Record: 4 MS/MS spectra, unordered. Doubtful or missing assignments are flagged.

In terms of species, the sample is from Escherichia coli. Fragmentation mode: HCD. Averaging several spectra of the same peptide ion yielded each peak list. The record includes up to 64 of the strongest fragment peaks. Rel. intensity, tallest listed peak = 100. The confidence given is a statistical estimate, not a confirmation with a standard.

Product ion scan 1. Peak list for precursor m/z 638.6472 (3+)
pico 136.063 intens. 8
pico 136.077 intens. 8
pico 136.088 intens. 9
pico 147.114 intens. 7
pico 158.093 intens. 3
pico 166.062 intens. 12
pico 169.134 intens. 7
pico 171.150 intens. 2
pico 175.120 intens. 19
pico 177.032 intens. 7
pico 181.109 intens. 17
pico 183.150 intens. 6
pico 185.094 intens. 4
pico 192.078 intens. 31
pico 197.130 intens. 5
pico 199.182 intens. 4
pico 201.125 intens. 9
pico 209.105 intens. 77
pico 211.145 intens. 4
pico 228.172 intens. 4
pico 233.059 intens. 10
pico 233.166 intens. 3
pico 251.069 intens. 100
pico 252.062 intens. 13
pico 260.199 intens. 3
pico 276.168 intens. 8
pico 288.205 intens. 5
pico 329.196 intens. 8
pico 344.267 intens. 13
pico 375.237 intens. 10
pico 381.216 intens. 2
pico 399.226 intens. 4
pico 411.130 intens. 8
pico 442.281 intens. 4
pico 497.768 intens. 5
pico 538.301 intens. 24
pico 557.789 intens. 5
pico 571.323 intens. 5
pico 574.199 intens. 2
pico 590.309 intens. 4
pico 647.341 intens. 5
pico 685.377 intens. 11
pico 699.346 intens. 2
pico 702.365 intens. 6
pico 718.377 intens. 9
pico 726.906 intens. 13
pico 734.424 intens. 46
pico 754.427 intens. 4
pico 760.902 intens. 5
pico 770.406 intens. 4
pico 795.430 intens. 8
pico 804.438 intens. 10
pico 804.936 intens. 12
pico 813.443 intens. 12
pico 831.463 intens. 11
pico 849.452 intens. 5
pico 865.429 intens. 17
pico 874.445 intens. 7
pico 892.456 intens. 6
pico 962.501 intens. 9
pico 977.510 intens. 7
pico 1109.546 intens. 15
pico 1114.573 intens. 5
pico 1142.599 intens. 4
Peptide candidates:
- AHPS(+79.97)LTLHQDPVYVTR 55%
- AHPSLT(+79.97)LHQDPVYVTR 40%
The doubt is over which residue is modified.
Assignments for the leading candidate:
pico 136.063 intens. 8 = ?
pico 136.077 intens. 8 = immonium Y
pico 136.088 intens. 9 = ?
pico 147.114 intens. 7 = ?
pico 158.093 intens. 3 = y1-NH3
pico 166.062 intens. 12 = ?
pico 169.134 intens. 7 = ?
pico 171.150 intens. 2 = ?
pico 175.120 intens. 19 = y1
pico 177.032 intens. 7 = ?
pico 181.109 intens. 17 = a2
pico 183.150 intens. 6 = ?
pico 185.094 intens. 4 = ?
pico 192.078 intens. 31 = ?
pico 197.130 intens. 5 = ?
pico 199.182 intens. 4 = ?
pico 201.125 intens. 9 = ?
pico 209.105 intens. 77 = b2
pico 211.145 intens. 4 = ?
pico 228.172 intens. 4 = ?
pico 233.059 intens. 10 = ?
pico 233.166 intens. 3 = ?
pico 251.069 intens. 100 = ?
pico 252.062 intens. 13 = ?
pico 260.199 intens. 3 = ?
pico 276.168 intens. 8 = y2
pico 288.205 intens. 5 = ?
pico 329.196 intens. 8 = ?
pico 344.267 intens. 13 = ?
pico 375.237 intens. 10 = y3
pico 381.216 intens. 2 = ?
pico 399.226 intens. 4 = ?
pico 411.130 intens. 8 = ?
pico 442.281 intens. 4 = ?
pico 497.768 intens. 5 = ?
pico 538.301 intens. 24 = y4
pico 557.789 intens. 5 = y9^2+
pico 571.323 intens. 5 = ?
pico 574.199 intens. 2 = ?
pico 590.309 intens. 4 = ?
pico 647.341 intens. 5 = ?
pico 685.377 intens. 11 = ?
pico 699.346 intens. 2 = ?
pico 702.365 intens. 6 = ?
pico 718.377 intens. 9 = ?
pico 726.906 intens. 13 = ?
pico 734.424 intens. 46 = y6
pico 754.427 intens. 4 = ?
pico 760.902 intens. 5 = ?
pico 770.406 intens. 4 = ?
pico 795.430 intens. 8 = ?
pico 804.438 intens. 10 = y14-H3PO4^2+
pico 804.936 intens. 12 = y14-H3PO4^2+ M+1
pico 813.443 intens. 12 = ?
pico 831.463 intens. 11 = ?
pico 849.452 intens. 5 = y7
pico 865.429 intens. 17 = ?
pico 874.445 intens. 7 = ?
pico 892.456 intens. 6 = ?
pico 962.501 intens. 9 = ?
pico 977.510 intens. 7 = y8
pico 1109.546 intens. 15 = ?
pico 1114.573 intens. 5 = y9
pico 1142.599 intens. 4 = ?

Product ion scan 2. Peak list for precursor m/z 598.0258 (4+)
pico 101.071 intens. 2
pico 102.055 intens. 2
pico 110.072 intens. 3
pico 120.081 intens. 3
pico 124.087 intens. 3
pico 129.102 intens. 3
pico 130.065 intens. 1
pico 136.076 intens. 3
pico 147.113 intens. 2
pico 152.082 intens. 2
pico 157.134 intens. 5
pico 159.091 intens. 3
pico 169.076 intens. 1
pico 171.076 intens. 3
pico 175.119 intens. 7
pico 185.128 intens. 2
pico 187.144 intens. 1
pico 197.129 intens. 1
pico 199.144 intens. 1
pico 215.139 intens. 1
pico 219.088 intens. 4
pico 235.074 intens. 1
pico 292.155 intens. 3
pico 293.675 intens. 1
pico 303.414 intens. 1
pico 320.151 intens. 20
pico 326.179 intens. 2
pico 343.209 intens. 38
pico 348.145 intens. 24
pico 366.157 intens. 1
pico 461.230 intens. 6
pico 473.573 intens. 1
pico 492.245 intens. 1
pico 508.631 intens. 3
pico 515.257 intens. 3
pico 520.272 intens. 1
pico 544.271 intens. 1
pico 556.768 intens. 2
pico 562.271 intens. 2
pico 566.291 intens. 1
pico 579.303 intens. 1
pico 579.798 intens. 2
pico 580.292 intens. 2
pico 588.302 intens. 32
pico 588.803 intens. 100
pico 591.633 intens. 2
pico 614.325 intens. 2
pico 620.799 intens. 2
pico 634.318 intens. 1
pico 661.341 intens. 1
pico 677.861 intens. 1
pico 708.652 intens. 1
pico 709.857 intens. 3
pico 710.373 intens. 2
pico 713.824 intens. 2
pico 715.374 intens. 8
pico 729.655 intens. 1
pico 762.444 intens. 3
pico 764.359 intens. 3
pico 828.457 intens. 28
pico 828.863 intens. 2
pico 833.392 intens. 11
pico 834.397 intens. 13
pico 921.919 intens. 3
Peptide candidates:
- ALQSM(+15.99)WETWQEMHEPGTRR 90%
Modifications: oxidation on M5
Assignments:
pico 101.071 intens. 2 = immonium Q
pico 102.055 intens. 2 = immonium E
pico 110.072 intens. 3 = immonium H
pico 120.081 intens. 3 = ?
pico 124.087 intens. 3 = ?
pico 129.102 intens. 3 = ?
pico 130.065 intens. 1 = ?
pico 136.076 intens. 3 = ?
pico 147.113 intens. 2 = ?
pico 152.082 intens. 2 = ?
pico 157.134 intens. 5 = a2
pico 159.091 intens. 3 = immonium W
pico 169.076 intens. 1 = ?
pico 171.076 intens. 3 = ?
pico 175.119 intens. 7 = y1
pico 185.128 intens. 2 = b2
pico 187.144 intens. 1 = ?
pico 197.129 intens. 1 = ?
pico 199.144 intens. 1 = ?
pico 215.139 intens. 1 = ?
pico 219.088 intens. 4 = ?
pico 235.074 intens. 1 = ?
pico 292.155 intens. 3 = ?
pico 293.675 intens. 1 = y5^2+
pico 303.414 intens. 1 = ?
pico 320.151 intens. 20 = ?
pico 326.179 intens. 2 = ?
pico 343.209 intens. 38 = ?
pico 348.145 intens. 24 = ?
pico 366.157 intens. 1 = ?
pico 461.230 intens. 6 = ?
pico 473.573 intens. 1 = ?
pico 492.245 intens. 1 = y8^2+
pico 508.631 intens. 3 = ?
pico 515.257 intens. 3 = ?
pico 520.272 intens. 1 = ?
pico 544.271 intens. 1 = ?
pico 556.768 intens. 2 = y9^2+
pico 562.271 intens. 2 = ?
pico 566.291 intens. 1 = ?
pico 579.303 intens. 1 = ?
pico 579.798 intens. 2 = ?
pico 580.292 intens. 2 = ?
pico 588.302 intens. 32 = ?
pico 588.803 intens. 100 = ?
pico 591.633 intens. 2 = ?
pico 614.325 intens. 2 = ?
pico 620.799 intens. 2 = y10^2+
pico 634.318 intens. 1 = ?
pico 661.341 intens. 1 = ?
pico 677.861 intens. 1 = ?
pico 708.652 intens. 1 = ?
pico 709.857 intens. 3 = ?
pico 710.373 intens. 2 = ?
pico 713.824 intens. 2 = ?
pico 715.374 intens. 8 = ?
pico 729.655 intens. 1 = ?
pico 762.444 intens. 3 = ?
pico 764.359 intens. 3 = y12^2+
pico 828.457 intens. 28 = ?
pico 828.863 intens. 2 = ?
pico 833.392 intens. 11 = ?
pico 834.397 intens. 13 = ?
pico 921.919 intens. 3 = y14^2+

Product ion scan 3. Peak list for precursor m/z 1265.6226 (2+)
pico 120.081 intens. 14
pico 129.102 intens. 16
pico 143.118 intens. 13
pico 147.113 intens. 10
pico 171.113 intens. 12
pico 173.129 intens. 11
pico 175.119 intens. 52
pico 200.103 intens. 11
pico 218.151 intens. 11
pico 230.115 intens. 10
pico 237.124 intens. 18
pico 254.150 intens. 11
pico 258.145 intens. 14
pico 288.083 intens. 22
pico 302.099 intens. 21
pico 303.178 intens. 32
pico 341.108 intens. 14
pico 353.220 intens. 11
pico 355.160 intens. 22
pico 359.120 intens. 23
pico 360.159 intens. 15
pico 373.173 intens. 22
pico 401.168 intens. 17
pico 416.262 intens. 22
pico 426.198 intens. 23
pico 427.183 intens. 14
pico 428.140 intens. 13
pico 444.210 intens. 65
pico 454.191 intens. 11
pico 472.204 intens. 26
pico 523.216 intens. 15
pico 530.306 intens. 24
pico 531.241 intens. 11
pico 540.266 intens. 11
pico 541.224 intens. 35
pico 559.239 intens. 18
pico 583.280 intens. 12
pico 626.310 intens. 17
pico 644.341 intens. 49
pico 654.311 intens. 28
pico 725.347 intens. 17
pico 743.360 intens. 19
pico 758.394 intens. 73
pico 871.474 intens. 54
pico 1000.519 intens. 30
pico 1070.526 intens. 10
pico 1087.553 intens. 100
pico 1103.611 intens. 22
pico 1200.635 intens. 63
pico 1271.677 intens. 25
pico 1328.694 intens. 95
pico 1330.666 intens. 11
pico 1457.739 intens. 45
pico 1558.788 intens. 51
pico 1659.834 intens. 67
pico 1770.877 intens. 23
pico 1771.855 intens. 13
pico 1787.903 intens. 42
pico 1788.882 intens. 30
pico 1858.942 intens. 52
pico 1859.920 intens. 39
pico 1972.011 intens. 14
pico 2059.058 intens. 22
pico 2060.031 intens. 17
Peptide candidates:
- AN(+0.98)DGISLAQTTEGALSEINNNLQR 99%
Modifications: deamidation on N2
Assignments:
pico 120.081 intens. 14 = ?
pico 129.102 intens. 16 = ?
pico 143.118 intens. 13 = int GI-CO
pico 147.113 intens. 10 = ?
pico 171.113 intens. 12 = int GI
pico 173.129 intens. 11 = ?
pico 175.119 intens. 52 = y1
pico 200.103 intens. 11 = int AQ
pico 218.151 intens. 11 = ?
pico 230.115 intens. 10 = int QT
pico 237.124 intens. 18 = ?
pico 254.150 intens. 11 = ?
pico 258.145 intens. 14 = int GIS
pico 288.083 intens. 22 = int N(+0.98)DG
pico 302.099 intens. 21 = b3
pico 303.178 intens. 32 = y2
pico 341.108 intens. 14 = b4-H2O
pico 353.220 intens. 11 = ?
pico 355.160 intens. 22 = ?
pico 359.120 intens. 23 = b4
pico 360.159 intens. 15 = ?
pico 373.173 intens. 22 = int DGIS
pico 401.168 intens. 17 = int N(+0.98)DGI
pico 416.262 intens. 22 = y3
pico 426.198 intens. 23 = ?
pico 427.183 intens. 14 = ?
pico 428.140 intens. 13 = ?
pico 444.210 intens. 65 = a5
pico 454.191 intens. 11 = b5-H2O
pico 472.204 intens. 26 = b5
pico 523.216 intens. 15 = ?
pico 530.306 intens. 24 = y4
pico 531.241 intens. 11 = a6
pico 540.266 intens. 11 = ?
pico 541.224 intens. 35 = b6-H2O
pico 559.239 intens. 18 = b6
pico 583.280 intens. 12 = ?
pico 626.310 intens. 17 = ?
pico 644.341 intens. 49 = y5
pico 654.311 intens. 28 = b7-H2O
pico 725.347 intens. 17 = b8-H2O
pico 743.360 intens. 19 = b8
pico 758.394 intens. 73 = y6
pico 871.474 intens. 54 = y7
pico 1000.519 intens. 30 = y8
pico 1070.526 intens. 10 = y9-NH3
pico 1087.553 intens. 100 = y9
pico 1103.611 intens. 22 = ?
pico 1200.635 intens. 63 = y10
pico 1271.677 intens. 25 = y11
pico 1328.694 intens. 95 = y12
pico 1330.666 intens. 11 = ?
pico 1457.739 intens. 45 = y13
pico 1558.788 intens. 51 = y14
pico 1659.834 intens. 67 = ?
pico 1770.877 intens. 23 = y16-NH3
pico 1771.855 intens. 13 = y16-NH3 M+1
pico 1787.903 intens. 42 = y16
pico 1788.882 intens. 30 = y16 M+1
pico 1858.942 intens. 52 = y17
pico 1859.920 intens. 39 = y17 M+1
pico 1972.011 intens. 14 = y18
pico 2059.058 intens. 22 = y19
pico 2060.031 intens. 17 = y19 M+1

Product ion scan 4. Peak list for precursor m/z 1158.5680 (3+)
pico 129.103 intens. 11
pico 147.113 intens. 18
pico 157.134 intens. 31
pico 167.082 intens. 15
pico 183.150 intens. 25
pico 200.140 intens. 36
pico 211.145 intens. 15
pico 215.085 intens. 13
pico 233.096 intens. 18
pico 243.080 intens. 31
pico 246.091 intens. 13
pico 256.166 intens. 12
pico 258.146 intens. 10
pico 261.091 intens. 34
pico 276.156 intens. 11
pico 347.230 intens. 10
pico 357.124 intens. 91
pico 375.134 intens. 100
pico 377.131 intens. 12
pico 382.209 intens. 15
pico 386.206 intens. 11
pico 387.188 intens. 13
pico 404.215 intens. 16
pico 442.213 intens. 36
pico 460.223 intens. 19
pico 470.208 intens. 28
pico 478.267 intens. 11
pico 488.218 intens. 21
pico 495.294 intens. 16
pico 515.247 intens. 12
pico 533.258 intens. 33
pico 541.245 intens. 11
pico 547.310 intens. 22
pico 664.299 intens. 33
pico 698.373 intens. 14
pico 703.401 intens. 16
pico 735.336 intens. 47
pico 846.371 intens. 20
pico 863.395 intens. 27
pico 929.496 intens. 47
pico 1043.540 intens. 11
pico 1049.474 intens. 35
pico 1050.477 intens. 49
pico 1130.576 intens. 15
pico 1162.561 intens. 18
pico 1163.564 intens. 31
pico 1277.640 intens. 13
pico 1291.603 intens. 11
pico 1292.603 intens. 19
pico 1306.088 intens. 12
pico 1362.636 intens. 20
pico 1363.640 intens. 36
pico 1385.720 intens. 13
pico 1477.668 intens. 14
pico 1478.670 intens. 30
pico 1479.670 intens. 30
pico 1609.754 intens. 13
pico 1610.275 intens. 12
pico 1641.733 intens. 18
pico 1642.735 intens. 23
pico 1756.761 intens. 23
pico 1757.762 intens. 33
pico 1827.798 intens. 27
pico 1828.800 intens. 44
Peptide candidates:
- ALAPLGNLIALDVHSTDYC(+57.02)GDFSNPEGVAETVK 90%
Modifications: carbamidomethylation on C19
Assignments:
pico 129.103 intens. 11 = y1-H2O
pico 147.113 intens. 18 = y1
pico 157.134 intens. 31 = a2
pico 167.082 intens. 15 = ?
pico 183.150 intens. 25 = ?
pico 200.140 intens. 36 = ?
pico 211.145 intens. 15 = ?
pico 215.085 intens. 13 = ?
pico 233.096 intens. 18 = ?
pico 243.080 intens. 31 = ?
pico 246.091 intens. 13 = ?
pico 256.166 intens. 12 = b3
pico 258.146 intens. 10 = ?
pico 261.091 intens. 34 = ?
pico 276.156 intens. 11 = ?
pico 347.230 intens. 10 = y3
pico 357.124 intens. 91 = ?
pico 375.134 intens. 100 = ?
pico 377.131 intens. 12 = ?
pico 382.209 intens. 15 = ?
pico 386.206 intens. 11 = ?
pico 387.188 intens. 13 = ?
pico 404.215 intens. 16 = ?
pico 442.213 intens. 36 = ?
pico 460.223 intens. 19 = ?
pico 470.208 intens. 28 = ?
pico 478.267 intens. 11 = ?
pico 488.218 intens. 21 = ?
pico 495.294 intens. 16 = ?
pico 515.247 intens. 12 = ?
pico 533.258 intens. 33 = ?
pico 541.245 intens. 11 = ?
pico 547.310 intens. 22 = y5
pico 664.299 intens. 33 = ?
pico 698.373 intens. 14 = ?
pico 703.401 intens. 16 = y7
pico 735.336 intens. 47 = ?
pico 846.371 intens. 20 = ?
pico 863.395 intens. 27 = ?
pico 929.496 intens. 47 = y9
pico 1043.540 intens. 11 = y10
pico 1049.474 intens. 35 = ?
pico 1050.477 intens. 49 = ?
pico 1130.576 intens. 15 = y11
pico 1162.561 intens. 18 = ?
pico 1163.564 intens. 31 = b22-H2O^2+
pico 1277.640 intens. 13 = y12
pico 1291.603 intens. 11 = ?
pico 1292.603 intens. 19 = ?
pico 1306.088 intens. 12 = y24^2+
pico 1362.636 intens. 20 = y25^2+
pico 1363.640 intens. 36 = ?
pico 1385.720 intens. 13 = ?
pico 1477.668 intens. 14 = ?
pico 1478.670 intens. 30 = ?
pico 1479.670 intens. 30 = ?
pico 1609.754 intens. 13 = ?
pico 1610.275 intens. 12 = ?
pico 1641.733 intens. 18 = ?
pico 1642.735 intens. 23 = ?
pico 1756.761 intens. 23 = ?
pico 1757.762 intens. 33 = ?
pico 1827.798 intens. 27 = ?
pico 1828.800 intens. 44 = ?